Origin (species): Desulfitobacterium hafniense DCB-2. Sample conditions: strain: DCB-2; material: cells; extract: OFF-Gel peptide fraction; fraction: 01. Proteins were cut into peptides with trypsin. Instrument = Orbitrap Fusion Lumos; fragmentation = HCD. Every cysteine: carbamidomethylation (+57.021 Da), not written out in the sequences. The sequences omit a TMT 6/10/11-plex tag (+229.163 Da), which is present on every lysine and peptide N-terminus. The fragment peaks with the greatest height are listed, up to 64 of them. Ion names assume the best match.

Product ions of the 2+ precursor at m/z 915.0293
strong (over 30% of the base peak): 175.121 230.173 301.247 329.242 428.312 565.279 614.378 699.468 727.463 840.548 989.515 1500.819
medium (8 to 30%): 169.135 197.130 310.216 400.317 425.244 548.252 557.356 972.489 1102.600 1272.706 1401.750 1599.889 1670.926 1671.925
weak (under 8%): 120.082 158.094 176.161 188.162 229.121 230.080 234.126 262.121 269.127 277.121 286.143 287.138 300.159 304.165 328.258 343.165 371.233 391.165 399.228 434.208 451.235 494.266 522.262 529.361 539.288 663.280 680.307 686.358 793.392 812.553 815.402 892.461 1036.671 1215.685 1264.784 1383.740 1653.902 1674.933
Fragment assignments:
y1: 175.121
y2: 304.165
y3: 451.235
y4: 565.279
y5: 680.307
y6: 793.392
y7: 892.461
y8: 989.515
y9: 1102.600
y10: 1215.685
y11: 1272.706
y12: 1401.750
y13: 1500.819
b1: 329.242
b2: 428.312
b3: 557.356
b4: 614.378
b5: 727.463
b6: 840.548
b8: 1036.671
b10: 1264.784
y1-NH3: 158.094
y2-NH3: 287.138
y3-NH3: 434.208
y4-NH3: 548.252
y5-NH3: 663.280
y8-NH3: 972.489
y12-H2O: 1383.740
a1: 301.247
a2: 400.317
a3: 529.361
a5: 699.468
a6: 812.553
int. PV-CO: 169.135
int. PV: 197.130
int. VE: 229.121
int. DN: 230.080
int. NF-CO: 234.126
int. NF: 262.121
int. FE: 277.121
int. VEG: 286.143
int. EGL: 300.159
int. LPV: 310.216
int. LDN: 343.165
int. NFE: 391.165
int. VEGL: 399.228
int. PVLD: 425.244
int. PVLDN: 539.288
int. PVLDNF: 686.358
imm(F): 120.082
intact tag: 230.173
ID: VVEGLLPVLDNFER - 99%
Formula: C81[13C]4H138N19[15N]O24 | Theoretical neutral mass: 1828.0297 Da | Intensity explained: 91% | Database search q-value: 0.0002 | Organism: Desulfitobacterium hafniense | Stretches of unproven order: none